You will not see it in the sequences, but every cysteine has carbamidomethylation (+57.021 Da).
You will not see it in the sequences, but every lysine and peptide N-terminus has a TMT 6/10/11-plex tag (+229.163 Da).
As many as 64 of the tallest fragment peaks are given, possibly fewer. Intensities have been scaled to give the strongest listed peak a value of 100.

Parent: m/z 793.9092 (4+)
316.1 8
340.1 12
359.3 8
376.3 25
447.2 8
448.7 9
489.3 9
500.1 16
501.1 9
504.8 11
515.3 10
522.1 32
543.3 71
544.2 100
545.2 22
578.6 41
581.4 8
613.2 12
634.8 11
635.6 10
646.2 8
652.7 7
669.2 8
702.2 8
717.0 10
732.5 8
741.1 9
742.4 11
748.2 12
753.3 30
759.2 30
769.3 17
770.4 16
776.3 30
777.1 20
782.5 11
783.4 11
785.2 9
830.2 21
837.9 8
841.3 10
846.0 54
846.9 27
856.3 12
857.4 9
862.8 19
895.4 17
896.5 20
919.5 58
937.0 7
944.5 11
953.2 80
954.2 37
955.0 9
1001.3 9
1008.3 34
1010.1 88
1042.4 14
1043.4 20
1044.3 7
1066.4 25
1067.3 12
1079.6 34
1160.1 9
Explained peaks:
| m/z | ion |
|---|---|
| 953.2 | y16^2 |
| 543.3 | b3 |
| 846.0 | y14^2 |
| 578.6 | b9^2 |
| 753.3 | y13^2 |
| 1066.4 | y18^2 |
| 769.3 | b5 |
| 895.4 | y15^2 or b7-H2O |
| 1042.4 | b8 |
| 856.3 | b6 |
| 515.3 | a3 |
| 857.4 | b6+i |
| 359.3 | b1 |
| 581.4 | y10^2 |
Proposed peptide: EALPESGELLDVWTELQDIHDAHGLR
How sure: 0.90
Other contenders: -
Modified residues: only the fixed ones
Elemental formula: C137[13C]4H219N36[15N]O46
Theoretical neutral mass: 3171.6039 Da
Bonds covered: 10 of 25
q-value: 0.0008
From protein: Aftiphilin (AFTPH, Q6ULP2)
Residues the ladder does not order: A2-L3, P4-E5, G7-E8, D11-V12, T14-L16, Q17-R26

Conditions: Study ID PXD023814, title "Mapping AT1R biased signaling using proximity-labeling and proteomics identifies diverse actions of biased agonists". This sample is of Homo sapiens origin. The sample: material: cells (streptavidin-enriched proximity-labeled proteins); genotype: doxycycline-inducible AT1R-APEX overexpression; extract: biotin-streptavidin enrichment; method: TMT multiplexed labeling, Orbitrap. The peptides result from digestion with trypsin. Fragmented using CID. Fragment tolerance: 0.5 m/z.